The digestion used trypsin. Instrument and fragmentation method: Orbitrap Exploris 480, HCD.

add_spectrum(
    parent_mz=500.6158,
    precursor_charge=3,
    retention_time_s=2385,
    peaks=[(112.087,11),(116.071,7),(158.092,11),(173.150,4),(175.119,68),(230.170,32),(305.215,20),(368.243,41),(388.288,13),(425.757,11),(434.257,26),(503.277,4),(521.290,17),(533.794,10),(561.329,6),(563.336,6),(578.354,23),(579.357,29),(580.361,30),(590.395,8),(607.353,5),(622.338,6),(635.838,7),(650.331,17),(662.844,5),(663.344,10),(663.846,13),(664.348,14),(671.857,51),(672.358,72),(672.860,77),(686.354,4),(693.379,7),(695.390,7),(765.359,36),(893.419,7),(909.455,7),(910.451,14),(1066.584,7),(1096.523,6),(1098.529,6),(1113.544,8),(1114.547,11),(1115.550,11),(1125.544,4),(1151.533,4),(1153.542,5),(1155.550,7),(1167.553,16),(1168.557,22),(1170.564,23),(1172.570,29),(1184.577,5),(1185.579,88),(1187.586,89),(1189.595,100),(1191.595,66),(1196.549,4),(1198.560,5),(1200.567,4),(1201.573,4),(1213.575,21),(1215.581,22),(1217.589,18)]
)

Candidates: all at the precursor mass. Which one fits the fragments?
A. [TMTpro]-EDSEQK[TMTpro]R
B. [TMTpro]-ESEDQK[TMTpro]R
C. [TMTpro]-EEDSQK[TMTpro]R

Result: B, [TMTpro]-ESEDQK[TMTpro]R. How many b and y ions does each candidate match? 7 for A, 10 for B and 7 for C.

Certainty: very strong, 99%
Fragment matches: 175.119 y1+ | 368.243 y3++ | 425.757 y4++ | 1066.584 y6+ | 533.794 y6++ | 434.257 b1+ | 521.290 b2+ | 650.331 b3+ | 765.359 b4+ | 893.419 b5+ | 158.092 y1-NH3+ | 590.395 y2-NH3+ | 503.277 b2-H2O+ | 622.338 a3+ | 112.087 immonium R-NH3 | 305.215 intact tag